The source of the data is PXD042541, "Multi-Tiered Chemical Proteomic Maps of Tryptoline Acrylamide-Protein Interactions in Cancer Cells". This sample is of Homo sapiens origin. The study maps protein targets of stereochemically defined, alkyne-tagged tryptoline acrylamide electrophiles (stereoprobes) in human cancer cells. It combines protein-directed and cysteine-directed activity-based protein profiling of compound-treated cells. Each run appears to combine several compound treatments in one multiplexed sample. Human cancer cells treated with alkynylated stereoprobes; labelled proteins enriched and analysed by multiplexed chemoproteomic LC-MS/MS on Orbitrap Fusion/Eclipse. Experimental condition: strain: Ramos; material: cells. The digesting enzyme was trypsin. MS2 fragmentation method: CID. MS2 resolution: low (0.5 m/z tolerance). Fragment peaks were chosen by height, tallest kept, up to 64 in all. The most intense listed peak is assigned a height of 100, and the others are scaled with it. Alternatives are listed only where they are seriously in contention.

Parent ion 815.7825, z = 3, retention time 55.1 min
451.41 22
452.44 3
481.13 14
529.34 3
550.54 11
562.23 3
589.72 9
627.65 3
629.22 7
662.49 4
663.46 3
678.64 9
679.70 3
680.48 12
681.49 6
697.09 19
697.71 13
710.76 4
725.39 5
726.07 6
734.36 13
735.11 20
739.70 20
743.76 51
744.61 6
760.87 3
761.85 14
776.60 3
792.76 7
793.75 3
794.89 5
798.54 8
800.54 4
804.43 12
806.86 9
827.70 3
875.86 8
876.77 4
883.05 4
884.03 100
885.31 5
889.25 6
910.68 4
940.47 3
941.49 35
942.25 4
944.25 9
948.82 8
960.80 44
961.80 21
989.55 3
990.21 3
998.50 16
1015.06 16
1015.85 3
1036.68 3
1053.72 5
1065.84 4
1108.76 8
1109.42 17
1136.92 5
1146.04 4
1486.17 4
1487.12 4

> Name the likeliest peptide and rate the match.
1) TQSTFDPFEK[+304.2071]PANQVK[+304.2071] - 99%

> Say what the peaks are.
[(743.76, "b10 2+"), (960.80, "y6"), (941.49, "y11 2+"), (451.41, "y1"), (961.80, "y6 13C"), (739.70, "y14 3+"), (697.09, "y7 2+"), (998.50, "b15 2+"), (1015.06, "y12 2+"), (481.13, "y6 2+"), (761.85, "y8 2+"), (680.48, "b6"), (550.54, "y2"), (678.64, "y3"), (589.72, "y10 3+"), (948.82, "b14 2+"), (1108.76, "y14 2+"), (681.49, "b6 13C"), (1053.72, "b9"), (662.49, "b6-H2O"), (452.44, "y1 13C"), (827.70, "b12 2+"), (679.70, "y3 13C")]

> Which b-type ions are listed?
b6, b9, b10, b12, b14 and b15.